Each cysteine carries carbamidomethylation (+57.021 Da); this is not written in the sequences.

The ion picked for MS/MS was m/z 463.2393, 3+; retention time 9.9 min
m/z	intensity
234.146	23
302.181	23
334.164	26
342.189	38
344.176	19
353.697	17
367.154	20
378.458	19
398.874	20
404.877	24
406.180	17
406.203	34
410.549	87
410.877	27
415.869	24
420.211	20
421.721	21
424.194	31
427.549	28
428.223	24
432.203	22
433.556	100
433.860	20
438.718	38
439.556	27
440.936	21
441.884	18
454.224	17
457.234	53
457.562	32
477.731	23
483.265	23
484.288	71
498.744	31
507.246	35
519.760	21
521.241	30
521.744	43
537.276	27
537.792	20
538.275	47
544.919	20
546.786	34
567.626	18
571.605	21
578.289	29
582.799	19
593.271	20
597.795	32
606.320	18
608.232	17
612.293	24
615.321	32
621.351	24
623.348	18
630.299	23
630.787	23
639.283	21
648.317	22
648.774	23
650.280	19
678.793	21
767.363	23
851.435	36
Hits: {"ASHQIETHHLSK": "99%"}
Molecular formula: C59H94N20O19
Error: -3.1 ppm
Matched intensity: 36%
Bond coverage: 8 of 11
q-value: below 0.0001
Observed mass: 1386.696 Da
Order taken from the database: A1-S2, E6-T7, S11-K12
What each peak is: y2 = 234.146, y4 = 484.288, y5 = 621.351, y7 = 851.435, y9^2 = 546.786, y10^2 = 615.321, y10^3 = 410.549, b4 = 424.194, b5 = 537.276, b7 = 767.363, b9^2 = 521.241, y9-18^2 = 537.792, y9-17^2 = 538.275, y10-18^2 = 606.320, b4-18 = 406.180, b6-18 = 648.317, b11-18^2 = 612.293, p-18^3 = 457.234, p-17^3 = 457.562

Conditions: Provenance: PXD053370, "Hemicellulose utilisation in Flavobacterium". The biological material was derived from Flavobacterium sp. F52. Sample conditions: strain: DSM2064 (UW101); material: whole cells; medium: minimal A medium with glucose. The peptides come from proteins digested with trypsin. Spectrometer: Orbitrap Fusion.